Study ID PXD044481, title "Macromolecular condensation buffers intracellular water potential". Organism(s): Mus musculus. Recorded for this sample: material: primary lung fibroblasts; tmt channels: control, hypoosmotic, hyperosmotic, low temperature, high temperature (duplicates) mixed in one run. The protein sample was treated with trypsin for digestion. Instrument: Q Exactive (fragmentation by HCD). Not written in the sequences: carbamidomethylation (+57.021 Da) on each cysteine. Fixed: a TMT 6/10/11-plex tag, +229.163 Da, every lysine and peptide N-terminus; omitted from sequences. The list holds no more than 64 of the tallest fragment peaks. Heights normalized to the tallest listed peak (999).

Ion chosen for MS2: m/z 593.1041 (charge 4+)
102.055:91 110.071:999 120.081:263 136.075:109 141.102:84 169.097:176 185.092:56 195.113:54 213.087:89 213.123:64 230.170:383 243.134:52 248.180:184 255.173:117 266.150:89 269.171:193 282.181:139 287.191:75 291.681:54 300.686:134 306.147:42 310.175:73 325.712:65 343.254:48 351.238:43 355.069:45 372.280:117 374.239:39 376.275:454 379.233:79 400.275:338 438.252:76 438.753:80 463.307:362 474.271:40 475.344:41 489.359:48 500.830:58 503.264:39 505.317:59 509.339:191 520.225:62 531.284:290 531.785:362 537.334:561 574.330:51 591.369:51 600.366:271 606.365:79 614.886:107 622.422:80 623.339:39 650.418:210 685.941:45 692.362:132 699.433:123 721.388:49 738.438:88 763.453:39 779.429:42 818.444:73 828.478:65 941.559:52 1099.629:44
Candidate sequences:
1) GLHLPPALLESALEVHSK (0.99)
Modified residues: only the fixed ones
Calculated mass: 2368.3884 Da
Intensity explained: 64%
Protein: Putative GTP-binding protein 6 (Gtpbp6, Q3U6U5)
Residues: 392-409
Taxon: Mus musculus
Observed mass: 2368.387 Da
Fragment assignments: 102.055 [imm E], 110.071 [imm H], 141.102 [int. PA-CO], 169.097 [int. PA], 195.113 [int. PP], 230.170 [whole tag], 243.134 [int. LE], 266.150 [int. PPA], 269.171 [b3²⁺], 282.181 [int. PAL], 287.191 [b1], 291.681 [y3-H2O²⁺], 300.686 [y3²⁺], 325.712 [b4²⁺], 372.280 [a2], 374.239 [b5²⁺], 376.275 [y1], 379.233 [int. LPPA], 400.275 [b2], 463.307 [y2], 509.339 [a3], 537.334 [b3], 600.366 [y3], 622.422 [a4], 650.418 [b4], 699.433 [y4], 828.478 [y5], 941.559 [y6], 1099.629 [y8]